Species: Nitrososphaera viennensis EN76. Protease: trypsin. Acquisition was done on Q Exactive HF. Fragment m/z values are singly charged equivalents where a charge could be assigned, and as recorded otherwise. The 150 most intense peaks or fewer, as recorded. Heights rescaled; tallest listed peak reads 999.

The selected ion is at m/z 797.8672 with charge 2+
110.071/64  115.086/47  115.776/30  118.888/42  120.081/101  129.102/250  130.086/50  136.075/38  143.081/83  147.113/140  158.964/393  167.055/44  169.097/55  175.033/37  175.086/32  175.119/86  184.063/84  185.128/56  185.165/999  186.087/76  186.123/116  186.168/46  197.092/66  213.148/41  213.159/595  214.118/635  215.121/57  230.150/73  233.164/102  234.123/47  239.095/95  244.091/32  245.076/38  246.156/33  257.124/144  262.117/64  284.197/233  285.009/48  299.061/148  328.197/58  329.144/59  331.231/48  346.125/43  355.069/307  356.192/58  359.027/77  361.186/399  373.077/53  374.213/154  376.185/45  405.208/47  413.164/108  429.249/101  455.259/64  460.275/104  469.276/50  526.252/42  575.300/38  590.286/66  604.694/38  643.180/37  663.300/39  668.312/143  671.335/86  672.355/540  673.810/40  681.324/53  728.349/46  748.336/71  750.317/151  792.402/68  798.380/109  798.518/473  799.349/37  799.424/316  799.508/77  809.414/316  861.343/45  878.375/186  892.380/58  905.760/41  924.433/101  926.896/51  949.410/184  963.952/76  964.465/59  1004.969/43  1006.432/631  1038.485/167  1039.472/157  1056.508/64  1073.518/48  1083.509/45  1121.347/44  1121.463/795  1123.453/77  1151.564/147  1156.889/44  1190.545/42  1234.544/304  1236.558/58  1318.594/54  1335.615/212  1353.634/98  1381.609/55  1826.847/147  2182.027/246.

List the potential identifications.
1) VNFIDGAQC(cam)TDQAR - high

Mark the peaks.
1121.46 = y10+, 214.12 = b2+, 1006.43 = y9+, 361.19 = b3+, 1234.54 = y11+, 878.38 = y7+, 949.41 = y8+, 374.21 = y3+, 750.32 = y6+, 257.12 = int GAQ, 186.12 = a2+, 120.08 = imm(F), 175.12 = y1+, 748.34 = y13++, 197.09 = b2-NH3+, 590.29 = y5+, 215.12 = b2+ 13C, 1381.61 = y12+, 861.34 = y7-NH3+, 376.19 = int FID, 246.16 = y2+, 244.09 = int DGA

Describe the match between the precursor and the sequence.
theoretical_mz=797.8676; error=-0.4 ppm.

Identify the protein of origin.
DUF11 domain-containing protein (NVIE_000940, A0A060HFX5), residues 128 to 141.

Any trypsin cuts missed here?
None were missed.

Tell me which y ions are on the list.
y1, y2, y3, y5, y6, y7, y8, y9, y10, y11, y12 and y13.